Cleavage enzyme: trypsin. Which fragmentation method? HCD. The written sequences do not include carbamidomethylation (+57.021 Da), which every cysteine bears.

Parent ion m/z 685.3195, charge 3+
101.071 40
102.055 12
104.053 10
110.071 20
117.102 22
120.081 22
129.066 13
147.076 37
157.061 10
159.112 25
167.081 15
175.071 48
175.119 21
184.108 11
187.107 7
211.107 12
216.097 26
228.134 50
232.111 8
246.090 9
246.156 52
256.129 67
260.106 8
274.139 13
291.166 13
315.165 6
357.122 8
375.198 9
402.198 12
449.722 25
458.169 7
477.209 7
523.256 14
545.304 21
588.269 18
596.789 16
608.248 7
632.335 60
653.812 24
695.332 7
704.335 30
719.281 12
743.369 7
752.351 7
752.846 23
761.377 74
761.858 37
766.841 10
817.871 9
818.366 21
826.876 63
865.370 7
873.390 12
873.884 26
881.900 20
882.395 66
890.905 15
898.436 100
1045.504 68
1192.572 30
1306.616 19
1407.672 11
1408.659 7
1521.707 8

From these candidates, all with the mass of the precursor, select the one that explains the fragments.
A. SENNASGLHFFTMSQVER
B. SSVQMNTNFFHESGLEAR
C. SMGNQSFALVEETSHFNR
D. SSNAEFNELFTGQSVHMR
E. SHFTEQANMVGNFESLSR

B = SSVQMNTNFFHESGLEAR. b and y ions matched to peaks: 1 for A, 22 for B, 2 for C, 3 for D and 1 for E.

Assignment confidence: 0.99
Explained peaks:
898.436	y8+
761.377	y7+
1045.504	y9+
256.129	b3-H2O+
882.395	y15-NH3++
826.876	y14++
632.335	y6+
246.156	y2+
228.134	int. VQ
175.071	b2+
101.071	Imm-Q
147.076	a2+
704.335	y12++
1192.572	y10+
216.097	int. NT
159.112	int. SV-CO
449.722	y8++
653.812	y11++
752.846	y13-NH3++
120.081	Imm-F
545.304	y5+
175.119	y1+
818.366	y14-NH3++
110.071	Imm-H
881.900	y15-H2O++
1306.616	y11+
596.789	y10++
890.905	y15++
523.256	y9++
274.139	b3+
402.198	b4+
102.055	Imm-E
1407.672	y12+
157.061	b2-H2O+
104.053	Imm-M
246.090	int. MN
375.198	y3+
817.871	y14-H2O++
260.106	int. QM
232.111	int. QM-CO
1521.707	y13+
187.107	int. SV
752.351	y13-H2O++
743.369	y7-H2O+
477.209	int. NTNF
695.332	y12-H2O++
315.165	int. SVQ